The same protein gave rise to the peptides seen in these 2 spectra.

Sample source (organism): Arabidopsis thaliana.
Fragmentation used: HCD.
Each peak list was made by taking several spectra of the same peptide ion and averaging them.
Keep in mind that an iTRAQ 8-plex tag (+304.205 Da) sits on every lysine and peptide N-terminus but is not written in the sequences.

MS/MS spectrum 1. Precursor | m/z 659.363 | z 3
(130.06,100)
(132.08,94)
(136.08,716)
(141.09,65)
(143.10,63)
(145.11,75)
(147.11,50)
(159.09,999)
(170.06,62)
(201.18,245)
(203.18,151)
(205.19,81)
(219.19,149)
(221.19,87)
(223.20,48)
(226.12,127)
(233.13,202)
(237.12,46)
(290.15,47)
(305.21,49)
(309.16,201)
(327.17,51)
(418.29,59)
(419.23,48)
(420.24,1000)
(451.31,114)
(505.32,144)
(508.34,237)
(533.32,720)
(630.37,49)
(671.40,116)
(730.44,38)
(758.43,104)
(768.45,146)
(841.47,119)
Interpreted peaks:
- 451.31: y1 +K
- 508.34: y2 +G
- 671.40: y3 +Y
- 768.45: y4 +P
- 420.24: b1 +D
- 533.32: b2 +L
- 630.37: b3 +P
- 758.43: b4 +Q
- 841.47: b5-H2O
- 505.32: a2
- 730.44: a4
- 226.12: int(PQ)
- 309.16: int(PQT-H2O)
- 327.17: int(PQT)
- 136.08: imm Y
- 159.09: imm W
- 305.21: cleaved tag
Match: DLPQTYWPYGK (prob. 99%)

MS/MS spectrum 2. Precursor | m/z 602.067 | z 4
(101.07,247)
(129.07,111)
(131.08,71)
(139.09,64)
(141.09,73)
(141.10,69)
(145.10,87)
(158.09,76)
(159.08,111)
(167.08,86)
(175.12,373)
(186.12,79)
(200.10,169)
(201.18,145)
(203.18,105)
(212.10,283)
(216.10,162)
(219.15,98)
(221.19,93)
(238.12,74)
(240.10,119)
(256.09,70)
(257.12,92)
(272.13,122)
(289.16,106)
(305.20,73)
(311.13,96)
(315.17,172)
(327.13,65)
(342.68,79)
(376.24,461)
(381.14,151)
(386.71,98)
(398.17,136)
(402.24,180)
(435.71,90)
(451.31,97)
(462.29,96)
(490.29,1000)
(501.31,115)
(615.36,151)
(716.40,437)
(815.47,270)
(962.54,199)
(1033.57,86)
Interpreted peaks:
- 175.12: y1 +R
- 289.16: y2 +N
- 402.24: y3 +I
- 501.31: y4 +V
- 615.36: y5 +N
- 716.40: y6 +T
- 815.47: y7 +V
- 962.54: y8 +F
- 1033.57: y9 +A
- 376.24: b1 +A
- 490.29: b2 +N
- 158.09: y1-NH3
- 272.13: y2-NH3
- 462.29: a2
- 131.08: int(AS-CO)
- 159.08: int(AS)
- 200.10: int(AQ)
- 212.10: int(NP)
- 216.10: int(TN)
- 257.12: int(QQ)
- 315.17: int(VTN)
- 398.17: int(PNAD)
- 101.07: imm Q
Match: ANPNADASAQQAFVTNVINR (prob. 99%)

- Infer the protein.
  GDSL esterase/lipase ESM1 (ESM1, Q9LJG3).

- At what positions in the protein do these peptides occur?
  DLPQTYWPYGK (58-68), ANPNADASAQQAFVTNVINR (170-189).

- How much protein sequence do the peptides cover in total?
  Sequence coverage is 8% (31 of 392 residues).